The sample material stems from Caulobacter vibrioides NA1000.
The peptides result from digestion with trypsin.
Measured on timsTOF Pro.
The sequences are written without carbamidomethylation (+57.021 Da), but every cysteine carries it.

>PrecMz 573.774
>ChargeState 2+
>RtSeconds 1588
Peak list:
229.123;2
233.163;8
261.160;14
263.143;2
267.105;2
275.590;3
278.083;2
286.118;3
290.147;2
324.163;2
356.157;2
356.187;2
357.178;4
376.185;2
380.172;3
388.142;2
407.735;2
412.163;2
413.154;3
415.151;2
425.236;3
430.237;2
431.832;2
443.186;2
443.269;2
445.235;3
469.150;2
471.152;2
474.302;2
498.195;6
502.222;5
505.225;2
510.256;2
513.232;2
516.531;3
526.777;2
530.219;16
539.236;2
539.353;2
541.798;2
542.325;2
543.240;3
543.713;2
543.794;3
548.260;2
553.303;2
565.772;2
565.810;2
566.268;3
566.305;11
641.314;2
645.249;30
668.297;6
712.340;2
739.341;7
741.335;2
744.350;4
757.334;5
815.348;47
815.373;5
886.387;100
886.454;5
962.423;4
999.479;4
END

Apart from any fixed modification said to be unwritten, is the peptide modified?
Negative.

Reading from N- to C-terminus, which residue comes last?
Glutamate (E)

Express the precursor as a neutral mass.
1145.533 Da = 2 × (m/z − 1.00728).

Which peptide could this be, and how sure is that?
1) FIAGIDSSAHE, 0.99

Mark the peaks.
233.163 a2
261.160 b2
267.105 y2-H2O
356.157 y3
357.178 AGID internal
443.186 y4
530.219 y5
645.249 y6
815.348 y8
886.387 y9
999.479 b10

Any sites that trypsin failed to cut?
None present.